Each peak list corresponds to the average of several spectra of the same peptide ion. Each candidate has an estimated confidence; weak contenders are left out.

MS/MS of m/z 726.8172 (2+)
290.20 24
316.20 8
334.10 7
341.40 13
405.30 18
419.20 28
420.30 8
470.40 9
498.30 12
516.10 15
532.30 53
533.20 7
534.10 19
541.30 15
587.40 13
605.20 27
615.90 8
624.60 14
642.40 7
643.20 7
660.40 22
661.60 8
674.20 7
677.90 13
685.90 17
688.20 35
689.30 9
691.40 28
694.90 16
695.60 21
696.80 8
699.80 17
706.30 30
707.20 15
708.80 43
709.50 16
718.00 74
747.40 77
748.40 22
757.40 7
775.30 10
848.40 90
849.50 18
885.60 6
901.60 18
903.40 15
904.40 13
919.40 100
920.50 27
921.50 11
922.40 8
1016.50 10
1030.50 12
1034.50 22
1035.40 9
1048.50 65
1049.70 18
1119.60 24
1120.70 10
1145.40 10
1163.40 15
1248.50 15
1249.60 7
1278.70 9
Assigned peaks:
y2 290.20
y3 419.20
y4 532.30
y5 660.40
y6 747.40
y7 848.40
y8 919.40
y9 1048.50
y10 1119.60
y11 1248.50
b3 334.10
b4 405.30
b5 534.10
b6 605.20
b7 706.30
b10 1034.50
b11 1163.40
y5-H2O 642.40
y5-NH3 643.20
y9-H2O 1030.50
y11-H2O²⁺ 615.90
b3-H2O 316.20
b7-H2O 688.20
b8-H2O 775.30
b9-H2O 903.40
b10-H2O 1016.50
precursor-H2O²⁺ 718.00
y3 M+1 420.30
y4 M+1 533.20
y5 M+1 661.60
b7-H2O M+1 689.30
b7 M+1 707.20
y6 M+1 748.40
y7 M+1 849.50
y8 M+1 920.50
b10 M+1 1035.40
y9 M+1 1049.70
y10 M+1 1120.70
y11 M+1 1249.60
Rank 1: GM(+15.99)EAEATSQLEDR
P(correct): 99%
Not ruled out: none
Mods: oxidation on M2 | Formula: C56H93N17O26S | Cleavages seen: 10 of 12 | Protein's organism: Schizosaccharomyces pombe | Residues the ladder does not order: G1-M2, D12-R13

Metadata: The specimen is from Schizosaccharomyces pombe. Fragmented by CID. MS2 resolution: low (0.5 m/z tolerance).